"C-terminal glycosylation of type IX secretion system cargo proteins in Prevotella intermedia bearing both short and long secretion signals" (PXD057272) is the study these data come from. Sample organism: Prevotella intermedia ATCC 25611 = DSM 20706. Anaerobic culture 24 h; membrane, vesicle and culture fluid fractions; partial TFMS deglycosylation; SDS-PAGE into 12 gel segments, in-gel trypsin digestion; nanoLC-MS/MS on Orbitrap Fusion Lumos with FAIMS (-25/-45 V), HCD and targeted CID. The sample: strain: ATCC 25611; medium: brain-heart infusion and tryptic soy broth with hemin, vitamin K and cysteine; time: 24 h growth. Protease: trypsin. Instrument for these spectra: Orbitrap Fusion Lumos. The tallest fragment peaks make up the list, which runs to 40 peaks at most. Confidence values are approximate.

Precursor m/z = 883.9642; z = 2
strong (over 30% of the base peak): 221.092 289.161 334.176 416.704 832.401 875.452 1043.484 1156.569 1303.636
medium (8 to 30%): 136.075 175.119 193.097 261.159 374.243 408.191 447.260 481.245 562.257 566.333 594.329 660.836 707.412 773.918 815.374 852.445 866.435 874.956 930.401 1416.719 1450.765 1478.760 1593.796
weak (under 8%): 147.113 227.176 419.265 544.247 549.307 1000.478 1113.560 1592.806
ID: GYLLFILDNRGSENR - near certain
Modified residues: none
Molecular formula: C78H123N23O24
Precursor mass error: +1.5 ppm
Cleavages seen: 9 of 14
Neutral mass: 1765.914 Da
Interpreted peaks:
175.12: y1
289.16: y2
562.26: y5
832.40: y7
416.70: y7++
660.84: y11++
773.92: y13++
221.09: b2
334.18: b3
447.26: b4
594.33: b5
707.41: b6
1478.76: b13
1592.81: b14
544.25: y5-H2O
815.37: y7-NH3
408.19: y7-NH3++
930.40: y8-NH3
1043.48: y9-NH3
1156.57: y10-NH3
1303.64: y11-NH3
1416.72: y12-NH3
193.10: a2
419.27: a4
566.33: a5
1450.77: a13
874.96: prec-H2O++
875.45: prec-NH3++
227.18: LL internal
261.16: LF internal
374.24: LLF internal
136.08: imm(Y)
1593.80: b14 iso1